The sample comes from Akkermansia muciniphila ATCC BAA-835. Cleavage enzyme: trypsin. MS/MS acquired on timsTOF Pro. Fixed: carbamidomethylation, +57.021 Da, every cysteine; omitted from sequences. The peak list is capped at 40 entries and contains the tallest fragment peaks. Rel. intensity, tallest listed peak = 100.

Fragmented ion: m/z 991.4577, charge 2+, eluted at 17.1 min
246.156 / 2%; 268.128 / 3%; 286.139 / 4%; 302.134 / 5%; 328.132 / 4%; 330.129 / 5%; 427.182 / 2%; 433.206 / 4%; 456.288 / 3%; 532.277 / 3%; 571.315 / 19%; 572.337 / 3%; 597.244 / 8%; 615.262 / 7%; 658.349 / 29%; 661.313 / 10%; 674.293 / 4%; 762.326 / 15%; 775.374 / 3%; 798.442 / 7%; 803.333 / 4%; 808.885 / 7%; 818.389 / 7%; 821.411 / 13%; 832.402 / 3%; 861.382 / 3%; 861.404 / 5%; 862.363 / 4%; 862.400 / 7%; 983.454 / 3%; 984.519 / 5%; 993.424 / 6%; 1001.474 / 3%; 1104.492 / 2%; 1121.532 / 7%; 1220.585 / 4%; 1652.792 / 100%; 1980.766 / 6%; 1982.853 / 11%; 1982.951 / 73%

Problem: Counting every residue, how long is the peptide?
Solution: 18 residues in total.

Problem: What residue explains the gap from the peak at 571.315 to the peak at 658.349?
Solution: Observed 87.034, residue mass 87.032, matched to serine (S).

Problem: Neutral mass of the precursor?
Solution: Computed: 1980.901 Da. Method: (m/z − 1.00728) × 2.

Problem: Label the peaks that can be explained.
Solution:
* 246.156 = y2
* 268.128 = PST-H2O internal
* 286.139 = PST internal
* 302.134 = a3
* 330.129 = b3
* 427.182 = b4
* 433.206 = PSTF internal
* 532.277 = PSTFV internal
* 571.315 = y5
* 597.244 = b6-H2O
* 615.262 = b6
* 658.349 = y6
* 661.313 = PSTFVE internal
* 762.326 = b7
* 818.389 = y15-NH3^2
* 821.411 = y7
* 861.404 = b8
* 1104.492 = y10-NH3
* 1121.532 = y10
* 1220.585 = y11
* 1652.792 = y15

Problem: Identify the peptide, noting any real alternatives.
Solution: DDVPSTFVEGNYSPEVAR [99%]

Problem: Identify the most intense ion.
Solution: Peak at m/z 1652.792, assigned y15: the last 15 residues (PSTFVEGNYSPEVAR), charge 1+.

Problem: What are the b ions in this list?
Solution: b3, b4, b6, b7 and b8.

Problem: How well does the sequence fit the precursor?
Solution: The m/z calculates to 991.4605, so the error is -2.9 ppm.

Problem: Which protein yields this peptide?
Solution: DUF4197 domain-containing protein (Amuc_0016, B2UL74), residues 30 to 47.